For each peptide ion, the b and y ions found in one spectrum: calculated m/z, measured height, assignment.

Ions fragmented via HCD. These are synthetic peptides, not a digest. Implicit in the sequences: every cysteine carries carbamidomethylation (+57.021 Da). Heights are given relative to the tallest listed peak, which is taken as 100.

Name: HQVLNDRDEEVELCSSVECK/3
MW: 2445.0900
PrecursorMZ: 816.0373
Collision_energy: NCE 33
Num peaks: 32
147.11 25 y1
266.12 65 b2
307.14 100 y2
365.19 16 b3
436.19 37 y3
489.74 6 b8++
535.25 13 y4
554.26 6 b9++
618.78 38 b10++
622.29 17 y5
668.32 20 b11++
709.32 29 y6
732.84 82 b12++
789.38 54 b13++
869.35 27 y7
870.38 23 y14++
956.43 14 b16++
978.48 6 b8
982.43 24 y8
984.92 10 y16++
1005.96 8 b17++
1041.46 45 y17++
1070.48 15 b18++
1090.99 85 y18++
1111.48 17 y9
1155.02 43 y19++
1210.54 8 y10
1236.56 10 b10
1335.63 8 b11
1464.67 10 b12
1468.63 6 y12
1577.76 9 b13

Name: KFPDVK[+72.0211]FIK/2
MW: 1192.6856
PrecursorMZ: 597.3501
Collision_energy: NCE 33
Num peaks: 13
147.11 26 y1
260.20 3 y2
276.17 15 b2
394.22 2 b6++
407.27 8 y3
459.77 26 y7++
533.30 3 y8++
607.38 10 y4
706.45 19 y5
787.43 2 b6
821.48 9 y6
918.53 100 y7
1065.60 18 y8

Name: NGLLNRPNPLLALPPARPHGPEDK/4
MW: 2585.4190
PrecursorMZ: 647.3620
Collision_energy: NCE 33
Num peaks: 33
147.11 10 y1
172.07 15 b2
262.14 5 y2
285.16 21 b3
400.88 5 y11+++
440.24 4 b8++
488.24 3 y4
488.77 4 b9++
545.26 6 y5
545.31 5 b10++
552.28 15 y10++
600.81 100 y11++
601.85 3 b11++
637.37 2 b12++
657.35 11 y12++
668.38 2 b6
692.39 5 y19+++
692.87 9 y13++
730.40 8 y20+++
749.41 21 y14++
768.10 15 y21+++
779.37 2 y7
805.79 2 y22+++
824.80 2 y23+++
879.48 14 b8
935.47 1 y8
1006.51 2 y9
1089.62 3 b10
1103.56 19 y10
1200.61 37 y11
1273.74 2 b12
1313.70 2 y12
1384.73 3 y13

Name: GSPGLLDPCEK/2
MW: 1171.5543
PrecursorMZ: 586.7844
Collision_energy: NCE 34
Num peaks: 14
145.06 3 b2
147.11 11 y1
242.11 2 b3
276.16 5 y2
299.14 5 b4
412.22 2 b5
436.19 6 y3
514.76 31 y9++
533.24 100 y4
648.27 14 y5
761.35 26 y6
874.43 13 y7
931.46 37 y8
1028.51 5 y9